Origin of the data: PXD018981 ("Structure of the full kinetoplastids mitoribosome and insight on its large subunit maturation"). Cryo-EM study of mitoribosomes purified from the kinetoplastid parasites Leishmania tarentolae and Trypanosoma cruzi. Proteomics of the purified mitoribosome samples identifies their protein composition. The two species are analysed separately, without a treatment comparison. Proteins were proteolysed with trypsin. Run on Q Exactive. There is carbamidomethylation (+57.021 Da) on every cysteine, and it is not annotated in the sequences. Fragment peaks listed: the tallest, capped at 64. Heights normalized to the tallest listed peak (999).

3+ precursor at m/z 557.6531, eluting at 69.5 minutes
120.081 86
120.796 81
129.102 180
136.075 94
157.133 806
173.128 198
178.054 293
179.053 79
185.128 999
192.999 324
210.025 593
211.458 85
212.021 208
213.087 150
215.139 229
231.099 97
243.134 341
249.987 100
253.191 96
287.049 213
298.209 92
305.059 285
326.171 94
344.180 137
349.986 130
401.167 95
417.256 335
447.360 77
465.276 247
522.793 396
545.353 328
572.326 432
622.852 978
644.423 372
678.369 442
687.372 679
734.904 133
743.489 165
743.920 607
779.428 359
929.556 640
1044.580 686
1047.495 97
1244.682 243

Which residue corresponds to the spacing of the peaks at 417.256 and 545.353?
The residue mass of lysine (K) is 128.095, which matches the gap of 128.097.

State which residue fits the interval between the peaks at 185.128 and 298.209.
The spacing of 113.081 matches leucine or isoleucine (L/I), whose residue mass is 113.084.

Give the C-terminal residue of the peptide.
That is lysine (K).

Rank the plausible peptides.
IAIETVDGEVVKGRGK
Estimated confidence: 99%

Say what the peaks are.
417.256 y4+, 545.353 y5+, 644.423 y6+, 743.489 y7+, 929.556 y9+, 465.276 y9++, 1044.580 y10+, 522.793 y10++, 572.326 y11++, 1244.682 y12+, 622.852 y12++, 687.372 y13++, 743.920 y14++, 779.428 y15++, 185.128 b2+, 298.209 b3+, 129.102 y1-H2O+, 678.369 y13-H2O++, 734.904 y14-H2O++, 157.133 a2+, 213.087 ET-H2O internal, 215.139 IE-CO internal, 231.099 ET internal, 243.134 IE internal, 326.171 IET-H2O internal, 344.180 IET internal, 401.167 VDGE internal

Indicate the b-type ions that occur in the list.
b2 and b3.

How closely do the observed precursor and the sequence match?
Computed m/z 557.6527, giving +0.7 ppm error.

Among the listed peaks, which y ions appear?
y4, y5, y6, y7, y9, y10, y11, y12, y13, y14 and y15.